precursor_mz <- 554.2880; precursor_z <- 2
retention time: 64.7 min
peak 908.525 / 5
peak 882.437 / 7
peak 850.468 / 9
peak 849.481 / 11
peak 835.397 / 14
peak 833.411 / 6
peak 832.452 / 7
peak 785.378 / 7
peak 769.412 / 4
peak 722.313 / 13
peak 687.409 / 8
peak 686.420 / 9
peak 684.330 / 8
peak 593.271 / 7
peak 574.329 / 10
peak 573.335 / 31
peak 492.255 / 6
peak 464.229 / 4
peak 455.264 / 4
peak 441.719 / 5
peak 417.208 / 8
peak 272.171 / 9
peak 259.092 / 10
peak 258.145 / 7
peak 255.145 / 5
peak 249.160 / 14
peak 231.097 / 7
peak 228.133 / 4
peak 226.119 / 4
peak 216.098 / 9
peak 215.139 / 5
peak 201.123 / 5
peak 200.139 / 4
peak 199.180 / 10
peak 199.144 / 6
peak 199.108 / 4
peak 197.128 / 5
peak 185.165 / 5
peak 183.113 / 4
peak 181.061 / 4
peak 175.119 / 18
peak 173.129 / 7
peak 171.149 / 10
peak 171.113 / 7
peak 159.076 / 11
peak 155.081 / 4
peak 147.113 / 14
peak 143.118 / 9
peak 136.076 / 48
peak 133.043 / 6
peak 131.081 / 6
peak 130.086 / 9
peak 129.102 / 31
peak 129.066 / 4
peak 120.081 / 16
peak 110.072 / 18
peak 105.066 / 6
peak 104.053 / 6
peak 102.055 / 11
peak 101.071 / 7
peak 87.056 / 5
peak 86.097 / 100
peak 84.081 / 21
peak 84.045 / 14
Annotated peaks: y1 +R (175.12), y2 +P (272.17), y5 +STL (573.34), y6 +I (686.42), y7 +Y (849.48), b2 +EE (259.09), y2-NH3 (255.15), y7-NH3 (832.45), a1 (102.06), a2 (231.10), imm E-H2O (84.05), imm L/I (86.10), imm Y (136.08)
Leading candidate: EEYISTLPR (0.99)
Molecular formula: C49H78N12O17
Calculated mass: 1106.5608 Da
Mass error: +0.6 ppm
Bonds covered: 5 of 8
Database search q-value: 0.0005
From protein: Rho GTPase-activating protein 5 (Arhgap5, P97393)
Residues: 336-344
Taxon: Mus musculus
Precursor neutral mass: 1106.561 Da
Stretches of unproven order: S5-L7

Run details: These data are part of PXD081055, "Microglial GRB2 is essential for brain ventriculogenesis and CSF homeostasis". Biological source: Mus musculus. Experimental condition: material: whole brain; genotype: wild type (Grb2 fl/fl control). The protease used was trypsin. The instrument was Q Exactive Plus, and the fragmentation method was HCD.